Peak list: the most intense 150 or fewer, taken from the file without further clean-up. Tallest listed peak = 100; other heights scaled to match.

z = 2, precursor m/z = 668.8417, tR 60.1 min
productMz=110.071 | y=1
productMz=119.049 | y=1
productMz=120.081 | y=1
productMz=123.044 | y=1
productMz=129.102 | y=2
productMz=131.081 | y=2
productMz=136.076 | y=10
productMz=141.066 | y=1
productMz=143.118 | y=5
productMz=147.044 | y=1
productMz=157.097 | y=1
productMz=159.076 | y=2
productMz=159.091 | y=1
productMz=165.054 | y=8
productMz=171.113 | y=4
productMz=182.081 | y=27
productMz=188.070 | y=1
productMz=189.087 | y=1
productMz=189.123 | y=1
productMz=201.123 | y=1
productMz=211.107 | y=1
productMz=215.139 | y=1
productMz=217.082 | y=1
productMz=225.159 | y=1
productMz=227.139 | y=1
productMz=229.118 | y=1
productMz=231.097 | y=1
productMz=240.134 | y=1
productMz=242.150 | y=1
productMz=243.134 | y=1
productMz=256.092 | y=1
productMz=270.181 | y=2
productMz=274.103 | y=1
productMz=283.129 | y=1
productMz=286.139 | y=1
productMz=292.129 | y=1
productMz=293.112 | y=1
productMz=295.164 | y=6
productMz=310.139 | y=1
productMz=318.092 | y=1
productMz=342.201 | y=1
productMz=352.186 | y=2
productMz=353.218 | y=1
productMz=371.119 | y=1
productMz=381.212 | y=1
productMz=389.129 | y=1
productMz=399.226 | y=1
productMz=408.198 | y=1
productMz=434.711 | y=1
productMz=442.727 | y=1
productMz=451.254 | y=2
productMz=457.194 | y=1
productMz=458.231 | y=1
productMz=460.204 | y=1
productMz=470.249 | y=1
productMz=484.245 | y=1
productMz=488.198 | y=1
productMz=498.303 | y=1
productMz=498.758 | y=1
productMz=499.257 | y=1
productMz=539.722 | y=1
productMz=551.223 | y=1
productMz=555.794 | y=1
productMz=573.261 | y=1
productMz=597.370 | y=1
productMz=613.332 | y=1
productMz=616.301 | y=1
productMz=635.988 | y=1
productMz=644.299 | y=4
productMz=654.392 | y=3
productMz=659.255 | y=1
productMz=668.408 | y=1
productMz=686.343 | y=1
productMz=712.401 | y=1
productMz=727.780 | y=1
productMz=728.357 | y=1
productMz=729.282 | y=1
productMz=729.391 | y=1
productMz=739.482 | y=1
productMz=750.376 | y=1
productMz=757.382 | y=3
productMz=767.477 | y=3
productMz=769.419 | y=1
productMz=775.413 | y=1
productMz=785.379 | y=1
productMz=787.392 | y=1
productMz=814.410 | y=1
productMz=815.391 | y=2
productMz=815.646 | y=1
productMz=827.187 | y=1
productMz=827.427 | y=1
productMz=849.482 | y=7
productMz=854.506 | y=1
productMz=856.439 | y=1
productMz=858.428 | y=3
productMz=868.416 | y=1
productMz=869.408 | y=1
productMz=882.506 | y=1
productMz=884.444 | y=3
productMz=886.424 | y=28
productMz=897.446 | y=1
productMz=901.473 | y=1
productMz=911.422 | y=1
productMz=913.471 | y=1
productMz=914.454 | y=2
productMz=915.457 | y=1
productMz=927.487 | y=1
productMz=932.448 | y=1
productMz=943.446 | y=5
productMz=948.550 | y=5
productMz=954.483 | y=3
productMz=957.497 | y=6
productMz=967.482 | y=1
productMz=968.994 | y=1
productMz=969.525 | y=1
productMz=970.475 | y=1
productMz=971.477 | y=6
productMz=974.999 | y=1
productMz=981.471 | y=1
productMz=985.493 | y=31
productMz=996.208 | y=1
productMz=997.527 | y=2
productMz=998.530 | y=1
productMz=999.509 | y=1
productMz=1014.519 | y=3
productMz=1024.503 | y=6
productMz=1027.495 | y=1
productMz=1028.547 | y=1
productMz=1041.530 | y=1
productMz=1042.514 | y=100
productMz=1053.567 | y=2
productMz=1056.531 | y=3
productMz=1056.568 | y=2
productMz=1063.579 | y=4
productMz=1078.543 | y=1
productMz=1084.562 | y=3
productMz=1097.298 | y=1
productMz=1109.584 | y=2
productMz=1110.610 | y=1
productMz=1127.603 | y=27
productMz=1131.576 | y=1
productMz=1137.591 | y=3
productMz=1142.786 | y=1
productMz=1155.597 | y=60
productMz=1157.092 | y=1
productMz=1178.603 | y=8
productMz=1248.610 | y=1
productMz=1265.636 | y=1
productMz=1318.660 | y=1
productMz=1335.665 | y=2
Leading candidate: ASDDVRIEVGLY
ID confidence: very strong
Explained intensity: 82%; Source protein: Uromodulin-like 1 (UMODL1, Q5DID0); Position in protein: 1133-1144; Protein's organism: Homo sapiens; Precursor neutral mass: 1335.669 Da; Order not shown by the fragments: none
Fragment annotation:
129.102 → internal VG-CO
131.081 → a(2)
136.076 → Imm-Y
141.066 → b(2)-H2O
143.118 → internal GL-CO
157.097 → internal VG
159.076 → b(2)
171.113 → internal GL
182.081 → y(1)
201.123 → internal EV-CO
211.107 → internal EV-H2O
215.139 → internal IE-CO
229.118 → internal EV
243.134 → internal IE
256.092 → b(3)-H2O
270.181 → internal VGL
274.103 → b(3)
286.139 → internal EVG
295.164 → y(2)
318.092 → internal SDD
342.201 → internal IEV
352.186 → y(3)
371.119 → b(4)-H2O
389.129 → b(4)
399.226 → internal IEVG
434.711 → b(8)-H2O^2
451.254 → y(4)
460.204 → a(5)
484.245 → b(9)-H2O^2
488.198 → b(5)
498.303 → internal VRIE
616.301 → a(6)
644.299 → b(6)
729.391 → a(7)
757.382 → b(7)
849.482 → y(7)
858.428 → a(8)
868.416 → b(8)-H2O
886.424 → b(8)
948.550 → y(8)
957.497 → a(9)
967.482 → b(9)-H2O
985.493 → b(9)
1014.519 → a(10)
1024.503 → b(10)-H2O
1042.514 → b(10)
1063.579 → y(9)
1127.603 → a(11)
1137.591 → b(11)-H2O
1155.597 → b(11)
1178.603 → y(10)
1248.610 → y(11)-NH3
1265.636 → y(11)

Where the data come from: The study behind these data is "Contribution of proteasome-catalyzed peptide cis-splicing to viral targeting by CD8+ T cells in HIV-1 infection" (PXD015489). The analysed material came from Homo sapiens. The sample: strain: C8166; material: T cell line cells; treatment: uninfected; extract: HLA class I-bound peptides (W6/32 immunoprecipitation). Enzyme: none (no digestion step). The experiment used Orbitrap Fusion Lumos as its mass spectrometer.